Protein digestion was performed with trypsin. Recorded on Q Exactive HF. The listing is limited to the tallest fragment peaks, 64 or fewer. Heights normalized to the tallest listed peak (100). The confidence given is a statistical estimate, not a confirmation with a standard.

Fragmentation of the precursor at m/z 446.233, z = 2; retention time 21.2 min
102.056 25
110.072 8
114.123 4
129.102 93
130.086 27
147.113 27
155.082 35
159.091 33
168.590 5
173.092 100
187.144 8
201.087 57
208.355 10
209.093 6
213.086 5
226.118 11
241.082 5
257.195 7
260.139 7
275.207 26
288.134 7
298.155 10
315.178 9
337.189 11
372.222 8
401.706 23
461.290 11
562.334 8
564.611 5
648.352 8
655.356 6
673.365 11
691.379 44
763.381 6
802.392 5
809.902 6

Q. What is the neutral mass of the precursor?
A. Computed: 890.451 Da. Method: (m/z − 1.00728) × 2.

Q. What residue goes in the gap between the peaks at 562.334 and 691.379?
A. The gap comes to 129.045. The residue that fits is glutamate (E), residue mass 129.043.

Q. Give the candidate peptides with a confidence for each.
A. {"AEETWKK": "very strong"}

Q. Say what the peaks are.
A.
* 173.092 = a2
* 129.102 = y1-H2O
* 201.087 = b2
* 691.379 = y5
* 159.091 = W immonium
* 130.086 = y1-NH3
* 147.113 = y1
* 275.207 = y2
* 102.056 = E immonium
* 401.706 = y6-H2O++
* 461.290 = y3
* 673.365 = y5-H2O
* 337.189 = y5-H2O++
* 562.334 = y4
* 260.139 = int TW-CO
* 288.134 = int TW
* 257.195 = y2-H2O